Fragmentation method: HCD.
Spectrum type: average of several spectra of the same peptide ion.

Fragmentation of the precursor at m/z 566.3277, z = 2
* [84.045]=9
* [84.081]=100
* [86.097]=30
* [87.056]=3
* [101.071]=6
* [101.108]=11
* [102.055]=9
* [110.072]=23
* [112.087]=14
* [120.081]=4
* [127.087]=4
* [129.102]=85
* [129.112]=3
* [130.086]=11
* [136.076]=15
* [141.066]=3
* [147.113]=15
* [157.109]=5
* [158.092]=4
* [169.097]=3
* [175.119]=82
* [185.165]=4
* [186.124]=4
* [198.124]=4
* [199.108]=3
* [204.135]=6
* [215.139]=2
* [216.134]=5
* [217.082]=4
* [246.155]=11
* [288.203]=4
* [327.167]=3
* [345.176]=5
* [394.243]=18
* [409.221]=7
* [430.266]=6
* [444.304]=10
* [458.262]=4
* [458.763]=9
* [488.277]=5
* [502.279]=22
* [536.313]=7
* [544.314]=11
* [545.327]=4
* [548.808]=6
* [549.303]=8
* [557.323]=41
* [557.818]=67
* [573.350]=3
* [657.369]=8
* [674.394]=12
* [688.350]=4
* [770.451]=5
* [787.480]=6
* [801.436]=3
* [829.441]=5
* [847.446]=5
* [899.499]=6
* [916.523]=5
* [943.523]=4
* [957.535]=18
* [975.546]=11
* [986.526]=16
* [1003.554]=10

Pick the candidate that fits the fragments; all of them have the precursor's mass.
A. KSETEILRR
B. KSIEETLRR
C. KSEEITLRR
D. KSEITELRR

Choose D, KSEITELRR. b and y ions with a match: 13 for A, 12 for B, 13 for C and 16 for D.

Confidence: secure
Peak assignments:
  84.081 imm(K-NH3)
  175.119 y1+
  557.818 precursor-NH3++
  557.323 precursor-H2O++
  86.097 imm(L/I)
  502.279 y8++
  957.535 b8+
  394.243 y6++
  986.526 y8-NH3+
  112.087 imm(R-NH3)
  674.394 y5+
  101.108 a1+
  444.304 y3+
  1003.554 y8+
  84.045 imm(E-H2O)
  458.763 y7++
  102.055 imm(E)
  657.369 y5-NH3+
  430.266 a4+
  899.499 y7-NH3+
  787.480 y6+
  345.176 b3+
  770.451 y6-NH3+
  916.523 y7+
  216.134 b2+
  157.109 y1-H2O+
  198.124 b2-H2O+
  688.350 b6+
  158.092 y1-NH3+
  217.082 int(SE)
  458.262 b4+
  573.350 y4+
  199.108 b2-NH3+
  801.436 b7+
  129.112 imm(R)
  327.167 b3-H2O+
  215.139 int(IT)